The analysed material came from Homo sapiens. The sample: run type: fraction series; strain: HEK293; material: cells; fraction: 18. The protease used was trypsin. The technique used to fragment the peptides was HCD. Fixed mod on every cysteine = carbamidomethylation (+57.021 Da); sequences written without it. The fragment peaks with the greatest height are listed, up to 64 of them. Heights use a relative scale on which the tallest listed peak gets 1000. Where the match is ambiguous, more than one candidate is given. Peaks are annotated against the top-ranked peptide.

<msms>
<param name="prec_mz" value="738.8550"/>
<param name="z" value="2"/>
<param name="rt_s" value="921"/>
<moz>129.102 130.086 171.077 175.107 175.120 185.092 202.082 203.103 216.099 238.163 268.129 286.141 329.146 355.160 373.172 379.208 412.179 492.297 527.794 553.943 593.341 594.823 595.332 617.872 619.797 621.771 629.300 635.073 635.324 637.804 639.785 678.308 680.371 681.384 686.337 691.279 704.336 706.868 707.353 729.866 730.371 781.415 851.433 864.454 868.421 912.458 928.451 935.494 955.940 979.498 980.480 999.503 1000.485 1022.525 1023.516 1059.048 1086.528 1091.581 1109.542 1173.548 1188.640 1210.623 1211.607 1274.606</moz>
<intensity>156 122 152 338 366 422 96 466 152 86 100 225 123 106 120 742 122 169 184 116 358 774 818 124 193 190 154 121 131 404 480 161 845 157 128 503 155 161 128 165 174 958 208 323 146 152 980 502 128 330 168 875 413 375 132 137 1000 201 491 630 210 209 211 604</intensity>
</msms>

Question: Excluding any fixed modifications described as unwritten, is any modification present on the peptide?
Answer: Modified: yes (oxidation on M7).

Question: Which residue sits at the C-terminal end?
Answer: Arginine, i.e. R.

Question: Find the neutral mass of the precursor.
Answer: 1475.695 Da, i.e. (m/z − 1.00728) × 2.

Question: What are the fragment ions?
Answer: {"175.120": "y1 +R", "379.208": "y3 +GF", "492.297": "y4 +I", "593.341": "y5 +T", "680.371": "y6 +S", "781.415": "y7 +T", "928.451": "y8 +M[Oxidation]", "999.503": "y9 +A", "1086.528": "y10 +S", "1173.548": "y11 +S", "1274.606": "y12 +T", "637.804": "y12^2", "203.103": "b2 +TT", "864.454": "y8-CH4SO", "935.494": "y9-CH4SO", "1022.525": "y10-CH4SO", "629.300": "y12-NH3^2", "185.092": "b2-H2O", "286.141": "b3-H2O", "373.172": "b4-H2O", "175.107": "a2"}

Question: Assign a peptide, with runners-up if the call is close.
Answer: TTTSSAM[Oxidation]TSTIGFR, probability 99%